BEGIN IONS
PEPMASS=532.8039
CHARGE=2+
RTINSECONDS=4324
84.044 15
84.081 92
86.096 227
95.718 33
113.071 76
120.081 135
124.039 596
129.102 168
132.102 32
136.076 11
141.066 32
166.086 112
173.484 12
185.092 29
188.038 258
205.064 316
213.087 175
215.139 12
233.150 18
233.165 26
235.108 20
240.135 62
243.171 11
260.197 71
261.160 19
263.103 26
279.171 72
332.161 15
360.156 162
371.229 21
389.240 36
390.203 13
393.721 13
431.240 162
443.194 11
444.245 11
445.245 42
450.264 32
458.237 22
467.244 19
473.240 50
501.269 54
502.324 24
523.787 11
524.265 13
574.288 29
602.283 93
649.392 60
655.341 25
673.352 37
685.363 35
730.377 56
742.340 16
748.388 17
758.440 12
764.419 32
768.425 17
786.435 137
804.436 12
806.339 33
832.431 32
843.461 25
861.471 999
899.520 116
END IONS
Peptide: KLSDQTILF (98%)
Elemental formula: C49H81N11O15; Theoretical neutral mass: 1063.5914 Da; Explained intensity: 21%; Backbone bonds with an ion: 4 of 8; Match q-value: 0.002; Source protein: NADP-dependent malic enzyme (ME1, P48163); Location: 291-299; Organism: Homo sapiens; Measured neutral mass: 1063.593 Da; Residues whose order the peaks leave open: K1-D4, Q5-T6
Fragment ions: 84.04 Imm-Q-NH3; 84.08 Imm-K-NH3; 86.10 Imm-L/I; 120.08 Imm-F; 166.09 y1+; 261.16 y2-H2O+; 279.17 y2+; 393.72 b7++; 444.25 b4+; 450.26 b8++; 655.34 b6-H2O+; 673.35 b6+; 758.44 a7+; 768.43 b7-H2O+; 786.44 b7+; 899.52 b8+
Likely interfering peptide: GM[+15.9949]PDFLEKL (2+), giving 132.10 y1+; 205.06 b2+; 260.20 y2+; 389.24 y3+; 502.32 y4+; 649.39 y5+; 764.42 y6+; 806.34 b7+; 861.47 y7+

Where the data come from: The specimen is from Homo sapiens. Sample conditions: run type: fraction series; strain: SK-N-MC expressing HLA-A*02:01; material: cells; health: Ewing sarcoma; treatment: interferon gamma; dose: 100 IU/mL; time: 24 h; extract: HLA class I peptides (bb7.2 immunoprecipitation); fraction: 5. Proteolytic digestion was not part of the sample preparation. Acquisition details: instrument Orbitrap Fusion, fragmentation HCD.